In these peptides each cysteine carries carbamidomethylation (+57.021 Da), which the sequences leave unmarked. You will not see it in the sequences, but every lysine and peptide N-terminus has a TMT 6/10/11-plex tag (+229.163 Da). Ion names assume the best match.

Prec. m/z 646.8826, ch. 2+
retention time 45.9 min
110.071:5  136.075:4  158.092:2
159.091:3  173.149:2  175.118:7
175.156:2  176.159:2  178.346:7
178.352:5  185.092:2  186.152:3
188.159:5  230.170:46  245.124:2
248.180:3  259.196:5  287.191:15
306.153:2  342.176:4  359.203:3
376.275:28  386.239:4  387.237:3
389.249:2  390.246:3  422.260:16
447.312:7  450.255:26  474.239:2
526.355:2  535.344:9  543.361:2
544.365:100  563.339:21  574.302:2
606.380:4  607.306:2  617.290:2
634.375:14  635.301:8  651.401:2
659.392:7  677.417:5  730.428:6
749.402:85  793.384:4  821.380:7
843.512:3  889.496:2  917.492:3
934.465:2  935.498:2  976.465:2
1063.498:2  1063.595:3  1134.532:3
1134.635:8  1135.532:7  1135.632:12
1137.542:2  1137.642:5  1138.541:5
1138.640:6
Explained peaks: {"y1 +K": 376.28, "y2 +A": 447.31, "y3 +P": 544.37, "y4 +D": 659.39, "y5 +A": 730.43, "y6 +L": 843.51, "y6(2+)": 422.26, "b1 +G": 287.19, "b2 +Y": 450.26, "b3 +L": 563.34, "b4 +A": 634.38, "b5 +D": 749.40, "b7 +PA": 917.49, "y3-18": 526.36, "a1": 259.20, "a3": 535.34, "a4": 606.38, "a7": 889.50, "Y immonium": 136.08, "tag ion": 230.17}
Top hit: GYLADPAK
How sure: confident, 99%
PTMs: only the fixed ones; Elemental formula: C54[13C]8H99N11[15N]2O16; Calculated mass: 1291.7542 Da; Explained intensity: 71%; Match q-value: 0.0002

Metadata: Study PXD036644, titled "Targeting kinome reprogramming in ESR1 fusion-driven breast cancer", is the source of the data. Species in the dataset: Homo sapiens and Mus musculus. The study profiles proteome, phosphoproteome and enriched kinome of estrogen receptor-positive breast cancer patient-derived xenograft tumors, including ESR1 fusion-driven models, to find kinase reprogramming that could be targeted. Tumors were compared in multiplexed TMT experiments with deep fractionation and by targeted kinobead assays. Conditions of this sample: material: patient-derived xenograft tumor; clinical group: ER-positive breast cancer; fraction: 04. The peptides come from proteins digested with trypsin. The instrument was LTQ Orbitrap, and the fragmentation method was HCD.